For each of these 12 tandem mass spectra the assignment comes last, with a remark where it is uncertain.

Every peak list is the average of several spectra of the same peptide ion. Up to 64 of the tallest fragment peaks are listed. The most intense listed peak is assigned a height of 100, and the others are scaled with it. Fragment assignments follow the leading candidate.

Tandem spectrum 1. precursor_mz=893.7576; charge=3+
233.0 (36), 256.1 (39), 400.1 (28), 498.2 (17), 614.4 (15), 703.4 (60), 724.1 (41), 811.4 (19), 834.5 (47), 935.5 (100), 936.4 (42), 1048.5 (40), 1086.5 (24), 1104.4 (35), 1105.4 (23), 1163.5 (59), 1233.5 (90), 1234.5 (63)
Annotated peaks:
y7: 703.4
y8 +M: 834.5
y9 +T: 935.5
y10 +I: 1048.5
y11 +D: 1163.5
y13(2+) +PW: 724.1
b11: 1104.4
b12 +E: 1233.5
b8-H2O: 811.4
b11-H2O: 1086.5
a2: 233.0
y9 iso1: 936.4
b11 iso1: 1105.4
b12 iso1: 1234.5
Match: EMAAAFHAAGFEPWDITMSDLLAGK
Confidence: 90%

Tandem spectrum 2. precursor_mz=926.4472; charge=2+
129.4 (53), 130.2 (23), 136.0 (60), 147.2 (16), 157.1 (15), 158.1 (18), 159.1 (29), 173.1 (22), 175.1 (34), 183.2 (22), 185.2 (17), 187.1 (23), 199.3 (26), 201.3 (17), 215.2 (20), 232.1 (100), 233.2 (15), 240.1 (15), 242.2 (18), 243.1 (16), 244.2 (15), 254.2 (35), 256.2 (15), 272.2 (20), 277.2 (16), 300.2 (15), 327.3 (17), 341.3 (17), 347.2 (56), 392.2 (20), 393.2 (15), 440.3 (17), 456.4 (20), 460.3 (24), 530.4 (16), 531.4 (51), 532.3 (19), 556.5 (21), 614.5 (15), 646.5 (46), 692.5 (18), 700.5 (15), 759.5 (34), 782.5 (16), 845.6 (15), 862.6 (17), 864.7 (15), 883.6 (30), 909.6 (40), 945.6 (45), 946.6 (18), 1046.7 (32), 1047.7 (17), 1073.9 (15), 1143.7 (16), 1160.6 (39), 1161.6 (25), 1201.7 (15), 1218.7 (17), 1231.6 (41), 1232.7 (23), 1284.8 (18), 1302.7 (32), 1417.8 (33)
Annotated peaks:
y1 +R: 175.1
y2 +G: 232.1
y3 +N(+0.98): 347.2
y4 +L: 460.3
y5 +A: 531.4
y6 +D: 646.5
y7 +I: 759.5
y8 +W: 945.6
y9 +T: 1046.7
y10 +N: 1160.6
y11 +A: 1231.6
y12 +A: 1302.7
y13 +D: 1417.8
b3 +ASL: 272.2
y1-H2O: 157.1
y1-NH3: 158.1
y2-NH3: 215.2
b3-H2O: 254.2
Y immonium: 136.0
y8 iso1: 946.6
y9 iso1: 1047.7
y10 iso1: 1161.6
y11 iso1: 1232.7
Match: ASLYDAANTWIDALN(+0.98)GR
Confidence: 99%

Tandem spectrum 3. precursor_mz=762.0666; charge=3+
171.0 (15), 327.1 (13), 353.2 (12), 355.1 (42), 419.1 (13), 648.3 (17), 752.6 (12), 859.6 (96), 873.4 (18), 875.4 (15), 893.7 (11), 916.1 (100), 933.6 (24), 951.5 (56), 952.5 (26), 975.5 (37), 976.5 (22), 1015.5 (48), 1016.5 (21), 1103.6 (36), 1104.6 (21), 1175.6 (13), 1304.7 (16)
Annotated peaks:
y8: 1015.5
y15(2+): 859.6
y16(2+) +L: 916.1
b4: 355.1
a4: 327.1
y8 iso1: 1016.5
Match: DAPAVLGEETSAKPQM(+15.99)LIIER
Confidence: 60%
Could also be: other - 40%

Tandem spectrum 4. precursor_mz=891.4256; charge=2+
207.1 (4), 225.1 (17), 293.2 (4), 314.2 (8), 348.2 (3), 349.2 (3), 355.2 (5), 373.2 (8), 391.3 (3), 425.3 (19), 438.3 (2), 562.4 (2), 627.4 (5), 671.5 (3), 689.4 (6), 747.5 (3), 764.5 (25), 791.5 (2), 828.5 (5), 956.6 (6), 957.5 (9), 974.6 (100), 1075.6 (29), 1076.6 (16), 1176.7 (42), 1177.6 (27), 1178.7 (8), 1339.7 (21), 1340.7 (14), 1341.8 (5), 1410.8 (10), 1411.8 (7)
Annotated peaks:
y7: 764.5
y9 +PI: 974.6
y10 +T: 1075.6
y11 +T: 1176.7
y12 +Y: 1339.7
y13 +A: 1410.8
y3-NH3: 373.2
y7-NH3: 747.5
y9-H2O: 956.6
y9-NH3: 957.5
b2-H2O: 225.1
b3-NH3: 355.2
b4-H2O: 425.3
b6-H2O: 689.4
b7-NH3: 791.5
y10 iso1: 1076.6
y11 iso1: 1177.6
y12 iso1: 1340.7
y13 iso1: 1411.8
Match: ELEAYTTPISSAENEK
Confidence: 90%

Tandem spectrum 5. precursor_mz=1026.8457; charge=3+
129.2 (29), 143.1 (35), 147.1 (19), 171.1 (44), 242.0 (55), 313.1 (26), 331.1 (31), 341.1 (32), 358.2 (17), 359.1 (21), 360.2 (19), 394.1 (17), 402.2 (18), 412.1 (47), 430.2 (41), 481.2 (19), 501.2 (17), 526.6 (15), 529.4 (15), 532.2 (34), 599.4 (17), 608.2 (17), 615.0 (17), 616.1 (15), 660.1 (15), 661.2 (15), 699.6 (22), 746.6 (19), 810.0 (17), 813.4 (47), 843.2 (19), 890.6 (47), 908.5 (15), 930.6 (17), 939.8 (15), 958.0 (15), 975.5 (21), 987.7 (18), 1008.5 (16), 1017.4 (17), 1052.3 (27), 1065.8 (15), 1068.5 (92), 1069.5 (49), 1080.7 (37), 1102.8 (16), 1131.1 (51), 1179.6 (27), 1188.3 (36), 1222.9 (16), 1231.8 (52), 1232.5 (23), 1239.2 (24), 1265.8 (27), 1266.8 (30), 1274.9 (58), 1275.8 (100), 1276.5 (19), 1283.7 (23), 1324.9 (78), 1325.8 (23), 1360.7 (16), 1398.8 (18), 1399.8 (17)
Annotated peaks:
y1 +K: 147.1
y6: 532.2
y9 +PAI: 813.4
y12 +PAS: 1068.5
y14 +SK: 1283.7
y15 +N(+0.98): 1398.8
y19(2+): 930.6
y20(2+) +N: 987.7
y21(2+) +E: 1052.3
y22(2+) +G: 1080.7
y23(2+) +T: 1131.1
y24(2+) +N(+0.98): 1188.3
y25(2+) +S: 1231.8
y26(2+) +S: 1275.8
y27(2+) +V: 1324.9
y28(2+) +A: 1360.7
b2 +AV: 171.1
b4 +ST: 359.1
b5 +A: 430.2
b5-H2O: 412.1
a2: 143.1
a4: 331.1
a6: 501.2
y13-NH3 or y24-H2O(2+): 1179.6
y12 iso1: 1069.5
y15 iso1: 1399.8
Match: AVSTAVSSN(+0.98)TGENSFNLN(+0.98)SKPASPAIATAAAK
Confidence: 60%
Could also be: AVSTAVSSN(+0.98)TGENSFN(+0.98)LNSKPASPAIATAAAK - 15%; AVSTAVSSNTGEN(+0.98)SFNLN(+0.98)SKPASPAIATAAAK - 10%
The peaks do not settle the modification site.

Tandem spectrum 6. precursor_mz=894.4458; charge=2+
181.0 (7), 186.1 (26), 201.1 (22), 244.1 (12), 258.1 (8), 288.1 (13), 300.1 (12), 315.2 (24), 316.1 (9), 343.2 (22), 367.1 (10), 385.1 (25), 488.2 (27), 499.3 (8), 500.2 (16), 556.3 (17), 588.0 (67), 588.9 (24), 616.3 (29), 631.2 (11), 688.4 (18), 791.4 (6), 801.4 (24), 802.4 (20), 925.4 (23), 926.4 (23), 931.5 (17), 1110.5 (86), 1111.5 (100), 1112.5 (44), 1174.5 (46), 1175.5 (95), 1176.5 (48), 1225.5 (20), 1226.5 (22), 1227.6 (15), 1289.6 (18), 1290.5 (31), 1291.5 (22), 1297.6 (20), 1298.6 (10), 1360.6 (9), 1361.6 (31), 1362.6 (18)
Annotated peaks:
y2 +IR: 288.1
y4 +SL: 488.2
y6 +GA: 616.3
y8 +N(+0.98)A: 802.4
y9 +E: 931.5
y11 +PM(+15.99): 1175.5
y11(2+): 588.0
y12 +D: 1290.5
y13 +A: 1361.6
y11 iso1: 1176.5
y12 iso1: 1291.5
y13 iso1: 1362.6
Match: AIELADPM(+15.99)EN(+0.98)AGASLIR
Confidence: 99%

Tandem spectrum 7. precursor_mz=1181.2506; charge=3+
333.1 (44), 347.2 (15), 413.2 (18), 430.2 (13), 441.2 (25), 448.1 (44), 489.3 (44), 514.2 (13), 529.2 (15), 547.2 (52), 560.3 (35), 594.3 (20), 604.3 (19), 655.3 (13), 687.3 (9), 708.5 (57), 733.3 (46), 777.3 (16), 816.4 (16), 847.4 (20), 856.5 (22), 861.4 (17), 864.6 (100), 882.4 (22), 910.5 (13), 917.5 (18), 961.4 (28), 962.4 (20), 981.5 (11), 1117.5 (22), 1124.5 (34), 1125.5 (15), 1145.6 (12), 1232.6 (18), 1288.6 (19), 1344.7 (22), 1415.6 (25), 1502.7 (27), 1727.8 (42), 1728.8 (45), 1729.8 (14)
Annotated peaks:
y3 +GEK: 333.1
y4 +D: 448.1
y5 +V: 547.2
y6 +W: 733.3
y8 +DL: 961.4
y9 +Y: 1124.5
y12 +GAY: 1415.6
y12(2+): 708.5
y13 +S: 1502.7
y15 +PQ: 1727.8
y15(2+): 864.6
b4: 489.3
b5 +A: 560.3
b7 +QQ: 816.4
b8 +T: 917.5
b10 +AE: 1117.5
b11 +N(+0.98): 1232.6
y4-H2O: 430.2
y5-H2O: 529.2
y8 iso1: 962.4
y9 iso1: 1125.5
y15 iso1: 1728.8
Match: DILFAQQTAEN(+0.98)IAALLTPQSGAYYDLWVDGEK
Confidence: 55%
Could also be: DILFAQQTAENIAALLTPQ(+0.98)SGAYYDLWVDGEK - 30%; other - 15%
The peaks do not settle the modification site.

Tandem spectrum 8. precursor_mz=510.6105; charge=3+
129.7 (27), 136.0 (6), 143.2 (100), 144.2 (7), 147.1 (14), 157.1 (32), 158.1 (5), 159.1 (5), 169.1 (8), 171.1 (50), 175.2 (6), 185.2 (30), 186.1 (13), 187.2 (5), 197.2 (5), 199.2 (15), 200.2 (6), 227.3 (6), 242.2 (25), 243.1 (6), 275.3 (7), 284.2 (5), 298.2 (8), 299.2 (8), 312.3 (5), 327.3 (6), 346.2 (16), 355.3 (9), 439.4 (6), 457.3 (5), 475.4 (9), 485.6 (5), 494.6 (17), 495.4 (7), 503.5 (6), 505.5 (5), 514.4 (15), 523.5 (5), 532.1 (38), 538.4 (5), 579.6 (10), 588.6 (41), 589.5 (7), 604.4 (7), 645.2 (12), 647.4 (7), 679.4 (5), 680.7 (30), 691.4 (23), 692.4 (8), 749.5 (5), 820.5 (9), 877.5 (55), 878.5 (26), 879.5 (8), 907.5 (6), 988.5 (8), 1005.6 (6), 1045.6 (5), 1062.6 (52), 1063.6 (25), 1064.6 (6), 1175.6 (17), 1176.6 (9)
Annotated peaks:
y1 +K: 147.1
y2 +K: 275.3
y4 +EA: 475.4
y5 +E: 604.4
y6 +S: 691.4
y7 +E: 820.5
y8 +G: 877.5
y8(2+): 439.4
y9 +Q: 1005.6
y9(2+): 503.5
y10 +G: 1062.6
y10(2+): 532.1
y11 +L: 1175.6
y11(2+): 588.6
y12(2+) +L: 645.2
y13(2+) +A: 680.7
b2 +AV: 171.1
b3 +A: 242.2
b4 +L: 355.3
y4-H2O: 457.3
y9-NH3: 988.5
y10-NH3: 1045.6
a2: 143.2
y3 or y6(2+): 346.2
y8 iso1: 878.5
y10 iso1: 1063.6
y11 iso1: 1176.6
Match: AVALLGQGESEEAKK
Confidence: 99%

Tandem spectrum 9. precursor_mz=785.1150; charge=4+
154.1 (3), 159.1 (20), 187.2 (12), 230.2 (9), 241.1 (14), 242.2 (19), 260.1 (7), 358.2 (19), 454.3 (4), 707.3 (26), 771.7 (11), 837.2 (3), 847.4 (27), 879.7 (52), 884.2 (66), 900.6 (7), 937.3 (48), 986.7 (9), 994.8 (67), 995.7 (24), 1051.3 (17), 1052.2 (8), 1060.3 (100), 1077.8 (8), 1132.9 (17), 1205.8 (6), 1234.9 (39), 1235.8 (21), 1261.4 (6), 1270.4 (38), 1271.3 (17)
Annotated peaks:
y3(2+) +EPK: 187.2
y7: 900.6
y12(2+): 771.7
y14(2+) +SE: 879.7
y15(2+) +D: 937.3
y16(2+) +D: 994.8
y17(2+) +M: 1060.3
y19(2+) +WY: 1234.9
y20(2+) +A: 1270.4
y20(3+): 847.4
b3 +EEV: 358.2
b2-H2O: 241.1
y17(3+) or y11(2+): 707.3
y17-H2O(2+) or y17-NH3(2+): 1051.3
y18-H2O(2+) or y18-NH3(2+): 1132.9
W immonium: 159.1
Match: EEVIQAWYMDDSEEDQRLPHHREPK
Confidence: 90%

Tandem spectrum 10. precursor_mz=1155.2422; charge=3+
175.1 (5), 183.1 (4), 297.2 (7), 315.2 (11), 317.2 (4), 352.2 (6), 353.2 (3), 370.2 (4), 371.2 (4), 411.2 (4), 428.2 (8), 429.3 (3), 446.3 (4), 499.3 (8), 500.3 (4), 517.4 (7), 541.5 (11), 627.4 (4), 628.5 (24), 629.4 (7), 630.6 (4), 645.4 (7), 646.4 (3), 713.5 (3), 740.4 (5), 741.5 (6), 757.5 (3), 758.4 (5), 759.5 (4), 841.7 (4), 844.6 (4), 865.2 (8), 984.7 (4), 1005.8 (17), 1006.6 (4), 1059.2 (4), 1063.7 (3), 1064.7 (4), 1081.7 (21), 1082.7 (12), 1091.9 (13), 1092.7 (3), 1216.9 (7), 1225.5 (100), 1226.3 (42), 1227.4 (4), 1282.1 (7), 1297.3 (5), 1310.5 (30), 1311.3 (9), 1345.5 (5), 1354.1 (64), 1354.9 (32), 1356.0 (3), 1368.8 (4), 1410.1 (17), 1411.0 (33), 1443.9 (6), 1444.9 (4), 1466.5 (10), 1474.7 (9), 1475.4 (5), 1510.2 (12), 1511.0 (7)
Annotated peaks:
y1 +R: 175.1
y3 +PV: 371.2
y5 +LG: 541.5
y6 +S: 628.5
y10: 984.7
y11 +P: 1081.7
y19(2+): 1005.8
y21(2+) +GD: 1091.9
y24(2+) +PGI: 1225.5
y25(2+) +L: 1282.1
y26(2+) +G: 1310.5
y27(2+) +S: 1354.1
y29(2+) +QI: 1474.7
b3 +EAN: 315.2
b4 +M: 446.3
b5 +A: 517.4
b6 +Q: 645.4
b7 +I: 758.4
y11-NH3: 1064.7
b2-H2O: 183.1
b3-H2O: 297.2
b5-H2O: 499.3
b6-H2O: 627.4
b7-H2O: 740.4
b7-NH3: 741.5
y4 or b4-H2O: 428.2
y30(2+) or b30-H2O(2+): 1510.2
y6 iso1: 629.4
b6 iso1: 646.4
y11 iso1: 1082.7
Match: EANMAQISGLPGIGDVTERDSLQPPSGDSLGPVR
Confidence: 99%

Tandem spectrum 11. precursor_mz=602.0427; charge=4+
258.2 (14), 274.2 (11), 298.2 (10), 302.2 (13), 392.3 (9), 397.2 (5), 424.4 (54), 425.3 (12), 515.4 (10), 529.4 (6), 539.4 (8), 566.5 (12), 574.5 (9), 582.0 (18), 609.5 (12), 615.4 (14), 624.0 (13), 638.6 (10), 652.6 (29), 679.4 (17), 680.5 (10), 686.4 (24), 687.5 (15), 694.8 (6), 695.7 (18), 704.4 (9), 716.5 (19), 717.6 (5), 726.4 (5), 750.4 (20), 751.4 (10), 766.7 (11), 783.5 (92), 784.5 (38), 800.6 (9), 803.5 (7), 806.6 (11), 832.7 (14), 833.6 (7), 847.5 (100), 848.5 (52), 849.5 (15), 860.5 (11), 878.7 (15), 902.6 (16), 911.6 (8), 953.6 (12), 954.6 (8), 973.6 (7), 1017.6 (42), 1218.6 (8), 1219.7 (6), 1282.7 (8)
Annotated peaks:
y5: 679.4
y6 +A: 750.4
y7 +P: 847.5
y7(2+): 424.4
y9 +GI: 1017.6
y12 +AGH: 1282.7
y15(2+) +MHI: 832.7
b14(2+): 694.8
a7: 615.4
y6 iso1: 751.4
y7 iso1: 848.5
Match: AAAADWGVMHIAGHGIPAELM(+15.99)DR
Confidence: 90%

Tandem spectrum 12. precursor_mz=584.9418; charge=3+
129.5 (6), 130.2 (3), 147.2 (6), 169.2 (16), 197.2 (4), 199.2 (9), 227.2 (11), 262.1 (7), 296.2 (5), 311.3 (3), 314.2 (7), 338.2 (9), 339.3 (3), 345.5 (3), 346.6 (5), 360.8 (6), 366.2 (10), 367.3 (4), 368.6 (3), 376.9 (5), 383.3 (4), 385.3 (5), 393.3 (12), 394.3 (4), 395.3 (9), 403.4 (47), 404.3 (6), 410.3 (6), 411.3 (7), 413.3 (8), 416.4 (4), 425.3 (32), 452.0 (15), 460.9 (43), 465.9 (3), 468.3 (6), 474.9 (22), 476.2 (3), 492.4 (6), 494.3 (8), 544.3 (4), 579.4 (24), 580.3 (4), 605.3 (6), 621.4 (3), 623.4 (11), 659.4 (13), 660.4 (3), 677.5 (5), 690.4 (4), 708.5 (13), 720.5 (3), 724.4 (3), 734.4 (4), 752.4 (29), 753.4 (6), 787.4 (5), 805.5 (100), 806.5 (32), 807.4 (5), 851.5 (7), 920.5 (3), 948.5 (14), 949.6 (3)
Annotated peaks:
y1 +K: 147.2
y2 +D: 262.1
y3 +M: 393.3
y3(2+): 197.2
y4 +V: 492.4
y5 +S: 579.4
y6 +E: 708.5
y7 +P: 805.5
y7(2+): 403.4
b3 +(+42.01)-ADH: 366.2
b4 +K: 494.3
b5 +E: 623.4
b6 +E: 752.4
b7(2+) +P: 425.3
b8 +V: 948.5
b8(2+): 474.9
y6-H2O: 690.4
b5-H2O: 605.3
b6-H2O: 734.4
a3: 338.2
a6: 724.4
y3 iso1: 394.3
y5 iso1: 580.3
b6 iso1: 753.4
y7 iso1: 806.5
b8 iso1: 949.6
Match: (+42.01)-ADHKEEPVPESVMDK
Confidence: 95%

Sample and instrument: The specimen is from Zea mays. Frag. method: HCD. MS2 resolution: low (0.5 m/z tolerance).